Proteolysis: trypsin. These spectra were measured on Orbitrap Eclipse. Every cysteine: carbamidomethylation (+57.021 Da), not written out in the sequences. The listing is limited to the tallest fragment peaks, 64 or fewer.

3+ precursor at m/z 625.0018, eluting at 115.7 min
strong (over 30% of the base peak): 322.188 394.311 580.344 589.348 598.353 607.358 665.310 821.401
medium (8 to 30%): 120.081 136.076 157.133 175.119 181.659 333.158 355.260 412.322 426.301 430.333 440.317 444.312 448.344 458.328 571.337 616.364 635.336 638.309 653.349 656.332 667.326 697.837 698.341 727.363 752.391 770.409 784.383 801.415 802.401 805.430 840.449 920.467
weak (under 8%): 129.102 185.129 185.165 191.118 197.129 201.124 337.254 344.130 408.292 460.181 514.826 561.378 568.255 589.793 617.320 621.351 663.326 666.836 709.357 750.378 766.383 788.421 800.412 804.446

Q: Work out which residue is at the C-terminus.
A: The residue is arginine (R).

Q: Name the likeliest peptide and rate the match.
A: ALGEADVALIVGVPMDFR
Probability: 0.99
Also possible: nothing close

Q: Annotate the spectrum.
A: 665.310 (y5); 322.188 (y2); 821.401 (y7); 920.467 (y8); 727.363 (b8); 120.081 (F immonium); 840.449 (b9); 157.133 (a2); 333.158 (y5^2+); 175.119 (y1); 656.332 (b7); 709.357 (b8-H2O); 185.129 (b2); 568.255 (y4); 344.130 (internal PMD)

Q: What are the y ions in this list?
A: y1, y2, y4, y5, y7 and y8.

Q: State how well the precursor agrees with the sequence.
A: m/z calculated: 625.0011. Resulting error: +1.1 ppm.